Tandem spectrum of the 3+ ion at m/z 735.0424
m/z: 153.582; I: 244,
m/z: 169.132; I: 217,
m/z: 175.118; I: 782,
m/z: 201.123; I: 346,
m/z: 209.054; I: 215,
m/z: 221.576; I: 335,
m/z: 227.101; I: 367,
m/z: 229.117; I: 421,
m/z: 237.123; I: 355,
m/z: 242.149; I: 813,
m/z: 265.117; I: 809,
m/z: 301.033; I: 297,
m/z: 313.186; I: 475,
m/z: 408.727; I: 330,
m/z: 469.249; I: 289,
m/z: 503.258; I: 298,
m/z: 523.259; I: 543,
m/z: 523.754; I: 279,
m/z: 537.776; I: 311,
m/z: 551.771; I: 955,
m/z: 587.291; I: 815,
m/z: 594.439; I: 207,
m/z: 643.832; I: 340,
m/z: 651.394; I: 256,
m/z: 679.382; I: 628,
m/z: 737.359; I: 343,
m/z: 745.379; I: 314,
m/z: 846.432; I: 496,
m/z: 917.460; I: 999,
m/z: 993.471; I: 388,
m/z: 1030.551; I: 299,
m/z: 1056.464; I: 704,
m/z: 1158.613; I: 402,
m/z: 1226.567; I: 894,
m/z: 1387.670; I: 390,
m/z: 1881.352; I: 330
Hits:
1. RPSQPLHGGN(deam)GAIATLEQAER - 0.95
Theoretical neutral mass: 2202.1141 Da
Mass error: -4.0 ppm
Bond coverage: 11 of 20
Matched peaks:
m/z: 153.582; I: 244; assignment: unassigned,
m/z: 169.132; I: 217; assignment: unassigned,
m/z: 175.118; I: 782; assignment: y1,
m/z: 201.123; I: 346; assignment: unassigned,
m/z: 209.054; I: 215; assignment: unassigned,
m/z: 221.576; I: 335; assignment: unassigned,
m/z: 227.101; I: 367; assignment: unassigned,
m/z: 229.117; I: 421; assignment: unassigned,
m/z: 237.123; I: 355; assignment: unassigned,
m/z: 242.149; I: 813; assignment: internal GAI,
m/z: 265.117; I: 809; assignment: unassigned,
m/z: 301.033; I: 297; assignment: unassigned,
m/z: 313.186; I: 475; assignment: internal GAIA,
m/z: 408.727; I: 330; assignment: b7^2,
m/z: 469.249; I: 289; assignment: b4,
m/z: 503.258; I: 298; assignment: y4,
m/z: 523.259; I: 543; assignment: b10^2,
m/z: 523.754; I: 279; assignment: unassigned,
m/z: 537.776; I: 311; assignment: unassigned,
m/z: 551.771; I: 955; assignment: b11^2,
m/z: 587.291; I: 815; assignment: b12^2,
m/z: 594.439; I: 207; assignment: unassigned,
m/z: 643.832; I: 340; assignment: b13^2,
m/z: 651.394; I: 256; assignment: a6,
m/z: 679.382; I: 628; assignment: b6,
m/z: 737.359; I: 343; assignment: unassigned,
m/z: 745.379; I: 314; assignment: y6,
m/z: 846.432; I: 496; assignment: y7,
m/z: 917.460; I: 999; assignment: y8,
m/z: 993.471; I: 388; assignment: unassigned,
m/z: 1030.551; I: 299; assignment: y9,
m/z: 1056.464; I: 704; assignment: unassigned,
m/z: 1158.613; I: 402; assignment: y11,
m/z: 1226.567; I: 894; assignment: unassigned,
m/z: 1387.670; I: 390; assignment: y14,
m/z: 1881.352; I: 330; assignment: unassigned

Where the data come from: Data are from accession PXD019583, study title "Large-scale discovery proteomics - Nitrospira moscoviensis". The origin of the sample is Nitrospira moscoviensis. Experimental condition: run type: fraction series; strain: M-1; genome: NZ_CP011801.1; material: cells; medium: NOB mineral salts medium with nitrite; setting: membrane bioreactor, steady state; extract: soluble protein fraction, high pH reversed-phase fractionated; fraction: high pH fraction 3. Protease for the digest: trypsin. Acquisition was done on Q Exactive.